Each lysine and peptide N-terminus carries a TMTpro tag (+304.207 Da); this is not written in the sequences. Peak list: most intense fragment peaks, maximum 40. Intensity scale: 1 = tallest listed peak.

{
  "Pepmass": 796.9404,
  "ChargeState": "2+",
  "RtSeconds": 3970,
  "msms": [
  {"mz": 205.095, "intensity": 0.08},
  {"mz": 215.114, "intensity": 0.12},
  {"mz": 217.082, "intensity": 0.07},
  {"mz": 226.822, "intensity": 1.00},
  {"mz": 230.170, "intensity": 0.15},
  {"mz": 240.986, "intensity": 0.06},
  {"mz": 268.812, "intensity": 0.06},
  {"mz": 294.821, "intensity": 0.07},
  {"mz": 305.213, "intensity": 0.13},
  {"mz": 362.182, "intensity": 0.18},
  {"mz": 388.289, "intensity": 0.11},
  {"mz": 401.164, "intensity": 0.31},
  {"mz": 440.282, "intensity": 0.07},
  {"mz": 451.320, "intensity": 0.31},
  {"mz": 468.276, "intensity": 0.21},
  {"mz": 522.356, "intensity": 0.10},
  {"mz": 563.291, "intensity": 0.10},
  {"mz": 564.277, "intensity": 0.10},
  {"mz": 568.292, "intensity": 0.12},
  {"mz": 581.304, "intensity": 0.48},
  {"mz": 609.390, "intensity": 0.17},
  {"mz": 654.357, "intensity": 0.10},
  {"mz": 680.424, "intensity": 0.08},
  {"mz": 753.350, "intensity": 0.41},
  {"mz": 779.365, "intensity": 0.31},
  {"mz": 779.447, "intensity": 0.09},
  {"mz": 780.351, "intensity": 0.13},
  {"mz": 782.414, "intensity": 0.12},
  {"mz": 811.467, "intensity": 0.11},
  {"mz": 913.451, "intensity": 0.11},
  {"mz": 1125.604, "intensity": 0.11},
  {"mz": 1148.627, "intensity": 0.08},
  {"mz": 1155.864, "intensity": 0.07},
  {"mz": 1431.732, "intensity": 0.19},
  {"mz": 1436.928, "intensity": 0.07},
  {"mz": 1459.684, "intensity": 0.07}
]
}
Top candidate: YWQMASAK, confident
Chemical formula: C61[13C]14H115N13[15N]4O18S; Theoretical neutral mass: 1591.8678 Da; Backbone bonds with an ion: 7 of 7; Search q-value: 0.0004; From protein: Uncharacterized protein (Bd2910, Q6MJ73); Residues: 270-277; Species: Bdellovibrio bacteriovorus; Neutral mass: 1591.866 Da; Residues the ladder does not order: none
Identified fragments:
451.320 y1
522.356 y2
609.390 y3
680.424 y4
811.467 y5
1125.604 y7
468.276 b1
654.357 b2
782.414 b3
913.451 b4
440.282 a1
305.213 intact tag

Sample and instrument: The material is from Bdellovibrio bacteriovorus HD100. Sample details: strain: HD100 and K-12 MG1655; material: cell pellet; genotype: wild type; medium: Ca/HEPES buffer. Digestion: trypsin. For these measurements the instrument was Orbitrap Fusion Lumos.